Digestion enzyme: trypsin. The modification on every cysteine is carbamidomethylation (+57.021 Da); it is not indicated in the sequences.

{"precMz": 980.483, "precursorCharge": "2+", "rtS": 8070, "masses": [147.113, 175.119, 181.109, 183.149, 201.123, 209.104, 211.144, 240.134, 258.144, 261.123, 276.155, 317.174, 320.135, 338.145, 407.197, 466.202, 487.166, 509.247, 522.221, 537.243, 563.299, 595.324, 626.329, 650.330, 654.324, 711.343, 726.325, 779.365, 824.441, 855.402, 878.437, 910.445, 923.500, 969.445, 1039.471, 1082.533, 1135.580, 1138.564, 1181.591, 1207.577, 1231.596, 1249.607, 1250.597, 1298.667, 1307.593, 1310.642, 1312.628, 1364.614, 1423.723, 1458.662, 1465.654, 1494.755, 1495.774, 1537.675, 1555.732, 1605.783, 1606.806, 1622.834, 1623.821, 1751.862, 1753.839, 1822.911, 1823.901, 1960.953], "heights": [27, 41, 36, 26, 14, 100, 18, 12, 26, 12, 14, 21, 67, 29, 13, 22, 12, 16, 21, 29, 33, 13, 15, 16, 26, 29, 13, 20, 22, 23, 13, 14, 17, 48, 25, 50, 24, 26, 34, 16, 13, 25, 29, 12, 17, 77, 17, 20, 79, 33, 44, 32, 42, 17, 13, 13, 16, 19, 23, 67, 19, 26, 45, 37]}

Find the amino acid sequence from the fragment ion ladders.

The neutral mass is 1958.951 Da for the 2+ precursor at m/z 980.483.

Reading from the C-terminal end, the y series starts at water plus a proton (19.018):
y1 175.119: +156.101 = R
y 563.299: +388.180 = a gap (residues unknown)
y 855.402: +292.103 = possibly E + Y
y 969.445: +114.043 = N
y 1082.533: +113.088 = L/I
y 1181.591: +99.058 = V
y 1310.642: +129.051 = E
y 1423.723: +113.081 = L/I
y 1494.755: +71.032 = A
y 1751.862: +257.107 = possibly A + W, or E + Q
y 1822.911: +71.049 = A
Delta (MH+ - last y): 137.05 = H

Reading the b ions from the N-terminus, with a proton (1.007) as the start:
b2 209.104: +208.097 = possibly A + H
b3 338.145: +129.041 = E
b4 466.202: +128.057 = Q
b5 537.243: +71.041 = A
b6 650.330: +113.087 = L/I
b7 779.365: +129.035 = E
b8 878.437: +99.072 = V

Combined: HAEQALEVLN[gap 292.103][gap 388.180]R. These steps give only the mass of each gap. Each L may be isoleucine.

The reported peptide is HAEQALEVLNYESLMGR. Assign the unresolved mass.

YE weighs 292.106, for the gap of 292.103.
SLMG weighs 388.178, for the gap of 388.180.
Whole peptide: calculated 1958.952 Da, measured 1958.951.

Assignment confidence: 99%
Annotation: 209.104 b2, 1423.723 y12, 1310.642 y11, 320.135 b3-H2O, 1751.862 y15, 1082.533 y9, 969.445 y8, 1823.901 y16 M+1, 175.119 y1, 181.109 a2, 1181.591 y10, 563.299 y5, 1494.755 y13, 537.243 b5, 1250.597 b11-H2O, 338.145 b3, 1822.911 y16, 855.402 y7, 466.202 b4, 779.365 b7, 1622.834 y14, 650.330 b6, 509.247 a5, 201.123 int. SL, 1605.783 y14-NH3, 878.437 b8